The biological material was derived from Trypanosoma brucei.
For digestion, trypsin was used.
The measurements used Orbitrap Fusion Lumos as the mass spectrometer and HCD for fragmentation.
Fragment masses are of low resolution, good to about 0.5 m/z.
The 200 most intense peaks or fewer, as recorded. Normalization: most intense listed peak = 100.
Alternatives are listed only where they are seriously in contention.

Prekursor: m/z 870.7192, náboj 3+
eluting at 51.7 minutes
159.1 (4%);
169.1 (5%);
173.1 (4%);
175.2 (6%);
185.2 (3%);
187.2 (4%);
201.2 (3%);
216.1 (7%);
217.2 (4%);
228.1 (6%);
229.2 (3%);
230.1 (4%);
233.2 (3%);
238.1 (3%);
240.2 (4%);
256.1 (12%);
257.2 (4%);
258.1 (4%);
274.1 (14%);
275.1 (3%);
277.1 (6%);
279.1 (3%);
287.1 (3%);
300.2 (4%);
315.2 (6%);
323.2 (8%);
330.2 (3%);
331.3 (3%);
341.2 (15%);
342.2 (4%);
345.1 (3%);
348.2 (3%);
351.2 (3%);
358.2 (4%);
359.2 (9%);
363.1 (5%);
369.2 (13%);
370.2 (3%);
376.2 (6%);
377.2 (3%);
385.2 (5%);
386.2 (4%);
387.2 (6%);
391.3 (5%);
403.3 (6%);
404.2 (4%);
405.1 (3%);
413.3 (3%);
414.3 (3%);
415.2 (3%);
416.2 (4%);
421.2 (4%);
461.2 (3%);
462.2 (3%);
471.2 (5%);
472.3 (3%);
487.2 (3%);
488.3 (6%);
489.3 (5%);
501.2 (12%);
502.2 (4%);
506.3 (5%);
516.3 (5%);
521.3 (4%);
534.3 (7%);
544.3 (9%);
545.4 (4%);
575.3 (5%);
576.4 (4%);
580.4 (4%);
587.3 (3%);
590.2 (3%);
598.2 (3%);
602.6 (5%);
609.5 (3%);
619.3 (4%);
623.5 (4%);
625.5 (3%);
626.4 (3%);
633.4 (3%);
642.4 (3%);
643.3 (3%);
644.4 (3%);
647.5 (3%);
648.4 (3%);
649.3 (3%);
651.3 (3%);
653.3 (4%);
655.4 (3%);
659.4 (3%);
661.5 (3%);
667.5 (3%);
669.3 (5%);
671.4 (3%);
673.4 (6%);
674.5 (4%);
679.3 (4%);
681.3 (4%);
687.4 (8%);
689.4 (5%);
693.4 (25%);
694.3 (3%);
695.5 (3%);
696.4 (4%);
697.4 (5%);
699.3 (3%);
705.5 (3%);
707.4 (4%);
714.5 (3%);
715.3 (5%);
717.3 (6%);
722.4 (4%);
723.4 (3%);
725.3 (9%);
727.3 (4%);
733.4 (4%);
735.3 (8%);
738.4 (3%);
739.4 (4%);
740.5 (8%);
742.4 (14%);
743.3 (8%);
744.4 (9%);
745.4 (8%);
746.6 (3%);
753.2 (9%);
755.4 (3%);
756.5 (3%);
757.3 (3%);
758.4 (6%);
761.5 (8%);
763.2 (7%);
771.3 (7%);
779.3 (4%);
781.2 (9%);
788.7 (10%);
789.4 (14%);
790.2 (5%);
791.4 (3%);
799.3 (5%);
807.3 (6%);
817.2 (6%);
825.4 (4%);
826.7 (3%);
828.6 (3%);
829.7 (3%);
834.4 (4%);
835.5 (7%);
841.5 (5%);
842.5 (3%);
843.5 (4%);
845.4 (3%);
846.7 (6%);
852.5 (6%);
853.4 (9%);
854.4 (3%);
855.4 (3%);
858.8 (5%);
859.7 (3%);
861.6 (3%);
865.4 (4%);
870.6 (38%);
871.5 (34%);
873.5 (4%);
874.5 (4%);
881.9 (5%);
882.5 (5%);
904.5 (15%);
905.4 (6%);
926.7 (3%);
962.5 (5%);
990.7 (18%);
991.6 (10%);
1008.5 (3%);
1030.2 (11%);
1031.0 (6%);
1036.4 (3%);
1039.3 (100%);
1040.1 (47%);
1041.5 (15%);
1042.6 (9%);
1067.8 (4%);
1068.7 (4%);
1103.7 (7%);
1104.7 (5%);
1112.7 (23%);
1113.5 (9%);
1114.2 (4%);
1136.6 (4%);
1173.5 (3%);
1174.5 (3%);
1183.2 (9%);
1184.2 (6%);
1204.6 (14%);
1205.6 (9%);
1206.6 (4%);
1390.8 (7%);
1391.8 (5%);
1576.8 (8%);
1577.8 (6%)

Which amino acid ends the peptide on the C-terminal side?
That is arginine (R).

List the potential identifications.
EGSIFPGC(cam)ADGESVYHC(cam)AEGALQR [confident]

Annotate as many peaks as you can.
1039.3 -> y19^2; 693.4 -> y19^3; 1112.7 -> y20^2; 990.7 -> y18^2; 1041.5 -> y9; 904.5 -> y8; 1204.6 -> y10; 274.1 -> b3; 789.4 -> y14^2; 369.2 -> b4-H2O; 256.1 -> b3-H2O; 1030.2 -> y19-H2O^2; 544.3 -> y5; 744.4 -> y7; 1205.6 -> y10 iso1; 1042.6 -> y9 iso1; 1576.8 -> y14; 1390.8 -> y12; 534.3 -> b5; 1577.8 -> y14 iso1; 905.4 -> y8 iso1; 175.2 -> y1; 673.4 -> y6; 387.2 -> b4; 1391.8 -> y12 iso1; 159.1 -> a2; 545.4 -> y5 iso1; 187.2 -> b2; 370.2 -> b4-H2O iso1

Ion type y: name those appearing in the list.
y1, y5, y6, y7, y8, y9, y10, y12, y14, y18, y19 and y20.

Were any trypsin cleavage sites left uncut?
Zero.

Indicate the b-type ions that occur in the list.
b2, b3, b4 and b5.